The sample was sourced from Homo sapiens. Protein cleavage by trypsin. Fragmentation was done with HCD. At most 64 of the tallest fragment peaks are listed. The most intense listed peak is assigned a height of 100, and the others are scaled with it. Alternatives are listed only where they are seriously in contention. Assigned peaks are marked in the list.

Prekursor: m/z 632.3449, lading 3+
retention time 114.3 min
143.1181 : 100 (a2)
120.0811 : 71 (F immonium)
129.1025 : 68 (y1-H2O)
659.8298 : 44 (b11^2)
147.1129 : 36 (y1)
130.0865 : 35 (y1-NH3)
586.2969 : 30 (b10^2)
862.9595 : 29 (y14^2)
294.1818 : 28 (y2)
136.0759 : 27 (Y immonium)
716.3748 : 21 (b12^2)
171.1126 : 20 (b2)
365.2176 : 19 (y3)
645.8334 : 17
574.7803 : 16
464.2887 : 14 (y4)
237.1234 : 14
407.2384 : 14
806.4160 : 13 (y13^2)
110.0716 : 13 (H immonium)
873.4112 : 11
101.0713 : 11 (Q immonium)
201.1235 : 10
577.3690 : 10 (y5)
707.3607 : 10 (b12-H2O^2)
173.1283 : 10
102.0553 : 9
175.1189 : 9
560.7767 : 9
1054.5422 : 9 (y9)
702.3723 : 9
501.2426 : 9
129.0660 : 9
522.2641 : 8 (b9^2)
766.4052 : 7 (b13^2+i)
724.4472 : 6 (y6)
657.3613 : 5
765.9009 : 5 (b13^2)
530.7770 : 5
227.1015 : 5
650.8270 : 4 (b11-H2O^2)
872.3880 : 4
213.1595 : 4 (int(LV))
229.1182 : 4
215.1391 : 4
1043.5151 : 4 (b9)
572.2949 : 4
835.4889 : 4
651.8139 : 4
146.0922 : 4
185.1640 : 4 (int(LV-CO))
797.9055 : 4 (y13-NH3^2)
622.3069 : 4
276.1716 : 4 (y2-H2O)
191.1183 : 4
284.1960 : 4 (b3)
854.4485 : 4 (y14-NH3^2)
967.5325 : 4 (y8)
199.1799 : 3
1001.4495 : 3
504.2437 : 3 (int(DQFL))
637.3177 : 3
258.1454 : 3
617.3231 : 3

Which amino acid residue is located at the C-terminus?
Lysine, symbol K.

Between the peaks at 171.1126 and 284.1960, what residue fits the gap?
The observed gap, 113.0834, agrees with the residue mass of leucine or isoleucine (L/I), 113.0841.

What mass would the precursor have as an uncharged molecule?
That works out to 1894.013 Da: (m/z − 1.00728) × 3.

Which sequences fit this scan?
GILYRTHSDQFLVAFK
Confidence: 99%
Also possible: nothing close

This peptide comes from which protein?
ATP synthase F(1) complex subunit gamma, mitochondrial (ATP5F1C, P36542), residues 139 to 154.

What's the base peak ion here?
What appears at m/z 143.1181 is a2, namely the first 2 residues (GI), charge 1+, minus CO.

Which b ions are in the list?
b2, b3, b9, b10, b11, b12 and b13.